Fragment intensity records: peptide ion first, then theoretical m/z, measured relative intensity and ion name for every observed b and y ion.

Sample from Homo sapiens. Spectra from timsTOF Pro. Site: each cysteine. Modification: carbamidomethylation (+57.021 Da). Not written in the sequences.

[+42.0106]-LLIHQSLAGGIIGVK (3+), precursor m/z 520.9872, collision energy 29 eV
269.186 (I=81) b2
303.203 (I=37) y3
324.197 (I=42) b5²⁺
367.713 (I=31) b6²⁺
416.287 (I=74) y4
459.774 (I=39) b8²⁺
516.795 (I=16) b10²⁺
519.329 (I=93) b4
529.371 (I=29) y5
573.338 (I=67) b11²⁺
586.392 (I=28) y6
590.346 (I=47) y12²⁺
643.414 (I=100) y7
646.888 (I=7) y13²⁺
647.388 (I=80) b5
703.430 (I=7) y14²⁺
714.451 (I=100) y8
734.420 (I=41) b6
827.535 (I=37) y9
847.504 (I=8) b7
914.567 (I=39) y10
1032.584 (I=36) b10
1179.684 (I=23) y12

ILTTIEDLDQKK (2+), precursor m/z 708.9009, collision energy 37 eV
227.175 (I=46) b2
275.208 (I=47) y2
328.223 (I=38) b3
403.266 (I=45) y3
429.271 (I=76) b4
518.293 (I=80) y4
631.377 (I=22) y5
671.397 (I=28) b6
746.404 (I=31) y6
786.424 (I=13) b7
875.447 (I=100) y7
899.508 (I=12) b8
988.531 (I=17) y8
1089.579 (I=16) y9
1190.626 (I=60) y10

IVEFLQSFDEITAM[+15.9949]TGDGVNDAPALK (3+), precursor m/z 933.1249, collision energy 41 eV
260.197 (I=70) y2
331.234 (I=32) y3
342.202 (I=43) b3
428.287 (I=43) y4
489.271 (I=34) b4
499.324 (I=57) y5
500.259 (I=30) y10²⁺
579.293 (I=75) y12²⁺
602.355 (I=100) b5
614.351 (I=50) y6
652.811 (I=93) y13²⁺
728.394 (I=58) y7
730.413 (I=79) b6
738.854 (I=52) y15²⁺
795.396 (I=46) y16²⁺
817.445 (I=21) b7
827.462 (I=15) y8
884.484 (I=31) y9
917.430 (I=19) y18²⁺
964.514 (I=36) b8
999.511 (I=17) y10
1034.481 (I=30) y20²⁺
1056.532 (I=78) y11
1079.541 (I=10) b9
1157.580 (I=14) y12
1208.583 (I=25) b10
1228.586 (I=16) y23²⁺
1304.615 (I=26) y13
1321.667 (I=35) b11
1342.642 (I=33) y25²⁺
1375.652 (I=7) y14
1422.715 (I=19) b12
1476.700 (I=25) y15

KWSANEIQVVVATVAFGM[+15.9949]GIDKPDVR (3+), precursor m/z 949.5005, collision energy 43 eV
274.187 (I=63) y2
307.685 (I=57) y5²⁺
358.672 (I=43) b6²⁺
365.198 (I=43) y6²⁺
402.214 (I=47) b3
486.267 (I=93) y4
523.769 (I=46) y9²⁺
528.777 (I=88) b9²⁺
552.279 (I=25) y10²⁺
578.311 (I=72) b10²⁺
587.294 (I=10) b5
614.362 (I=100) y5
625.814 (I=58) y11²⁺
627.846 (I=54) b11²⁺
661.332 (I=42) y12²⁺
663.364 (I=57) b12²⁺
710.866 (I=19) y13²⁺
713.888 (I=45) b13²⁺
716.336 (I=32) b6
729.389 (I=73) y6
798.941 (I=58) b15²⁺
829.420 (I=43) b7
842.473 (I=42) y7
846.443 (I=73) y16²⁺
872.475 (I=50) b16²⁺
895.977 (I=18) y17²⁺
899.495 (I=26) y8
945.511 (I=41) y18²⁺
957.479 (I=38) b8
1009.541 (I=54) y19²⁺
1056.547 (I=10) b9
1066.083 (I=29) y20²⁺
1103.551 (I=53) y10
1117.070 (I=47) b21²⁺
1130.604 (I=52) y21²⁺
1155.616 (I=30) b10
1187.625 (I=57) y22²⁺
1223.144 (I=55) y23²⁺
1254.684 (I=23) b11
1266.660 (I=44) y24²⁺
1287.157 (I=46) b24²⁺
1321.657 (I=38) y12
1325.721 (I=19) b12
1336.691 (I=78) b25²⁺
1426.769 (I=55) b13
1596.874 (I=10) b15

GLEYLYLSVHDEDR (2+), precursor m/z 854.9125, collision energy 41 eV
290.146 (I=35) y2
300.155 (I=83) b3
419.188 (I=72) y3
463.219 (I=70) b4
534.215 (I=41) y4
576.303 (I=76) b5
671.274 (I=46) y5
739.366 (I=51) b6
770.343 (I=18) y6
852.450 (I=42) b7
857.375 (I=100) y7
970.459 (I=41) y8
1133.522 (I=74) y9
1175.609 (I=6) b10
1246.606 (I=36) y10
1409.670 (I=27) y11
1419.679 (I=28) b12

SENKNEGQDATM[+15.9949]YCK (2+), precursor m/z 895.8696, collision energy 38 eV
217.082 (I=100) b2
307.143 (I=30) y2
331.125 (I=65) b3
459.220 (I=48) b4
470.207 (I=48) y3
573.263 (I=10) b5
617.242 (I=59) y4
702.305 (I=46) b6
718.290 (I=30) y5
789.327 (I=44) y6
887.385 (I=56) b8
904.354 (I=35) y7
1002.412 (I=10) b9
1089.434 (I=31) y9
1218.477 (I=46) y10
1321.532 (I=39) b12
1332.520 (I=9) y11

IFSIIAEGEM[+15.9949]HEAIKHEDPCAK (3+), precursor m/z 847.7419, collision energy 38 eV
218.150 (I=41) y2
261.160 (I=62) b2
348.192 (I=59) b3
378.181 (I=48) y3
461.276 (I=74) b4
475.233 (I=100) y4
492.732 (I=53) y8²⁺
574.360 (I=38) b5
590.260 (I=37) y5
645.397 (I=36) b6
649.314 (I=33) y11²⁺
687.324 (I=24) b12²⁺
719.303 (I=34) y6
774.440 (I=36) b7
791.361 (I=45) y13²⁺
855.882 (I=41) y14²⁺
856.362 (I=25) y7
884.393 (I=40) y15²⁺
911.961 (I=45) b16²⁺
948.914 (I=46) y16²⁺
960.504 (I=8) b9
984.433 (I=61) y17²⁺
984.457 (I=43) y8
1033.996 (I=38) b18²⁺
1040.975 (I=40) y18²⁺
1097.517 (I=87) y19²⁺
1097.541 (I=50) y9
1141.033 (I=64) y20²⁺
1168.578 (I=38) y10
1214.567 (I=38) y21²⁺

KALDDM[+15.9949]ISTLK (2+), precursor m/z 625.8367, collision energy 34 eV
260.197 (I=49) y2
313.223 (I=17) b3
361.245 (I=100) y3
428.250 (I=70) b4
448.277 (I=32) y4
543.277 (I=26) b5
561.361 (I=14) y5
690.313 (I=37) b6
708.396 (I=13) y6
803.397 (I=20) b7
823.423 (I=40) y7
890.429 (I=20) b8
938.450 (I=33) y8
991.477 (I=37) b9
1051.534 (I=32) y9
1104.561 (I=6) b10
1122.571 (I=49) y10